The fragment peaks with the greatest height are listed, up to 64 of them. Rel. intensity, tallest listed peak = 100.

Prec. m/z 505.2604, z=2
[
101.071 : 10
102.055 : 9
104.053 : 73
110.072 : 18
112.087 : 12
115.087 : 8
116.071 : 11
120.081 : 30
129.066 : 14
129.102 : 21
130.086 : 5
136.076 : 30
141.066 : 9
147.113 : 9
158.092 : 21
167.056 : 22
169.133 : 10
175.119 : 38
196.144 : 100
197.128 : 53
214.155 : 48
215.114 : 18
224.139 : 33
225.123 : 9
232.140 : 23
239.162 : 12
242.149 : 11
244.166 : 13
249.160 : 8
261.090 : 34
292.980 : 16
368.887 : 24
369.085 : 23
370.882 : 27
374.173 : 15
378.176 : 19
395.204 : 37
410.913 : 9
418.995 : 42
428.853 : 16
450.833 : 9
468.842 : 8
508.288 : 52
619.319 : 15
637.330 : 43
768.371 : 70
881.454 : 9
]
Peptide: QLMELYGR 99%
Mods: none
Calculated mass: 1008.5063 Da
Precursor mass error: -0.0 ppm
Bonds covered: 7 of 7
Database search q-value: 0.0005
Neutral mass: 1008.506 Da
Termini: one end was not made by the enzyme
Residues whose order the peaks leave open: none
Peak annotations: Imm-M at 104.053 | y6 at 768.371 | y4 at 508.288 | a2 at 214.155 | y5 at 637.330 | y1 at 175.119 | y3 at 395.204 | int. ME at 261.090 | b2-H2O at 224.139 | Imm-Y at 136.076 | y2 at 232.140 | y1-NH3 at 158.092 | y3-NH3 at 378.176 | y2-NH3 at 215.114 | int. LME at 374.173 | y5-H2O at 619.319 | Imm-R-NH3 at 112.087 | b2 at 242.149 | a1 at 101.071 | Imm-E at 102.055 | y7 at 881.454 | b2-NH3 at 225.123

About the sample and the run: The sample under study is from Rattus norvegicus. Recorded for this sample: method: nanoLC-MS/MS, data-dependent acquisition, label-free. Proteins were proteolysed with trypsin.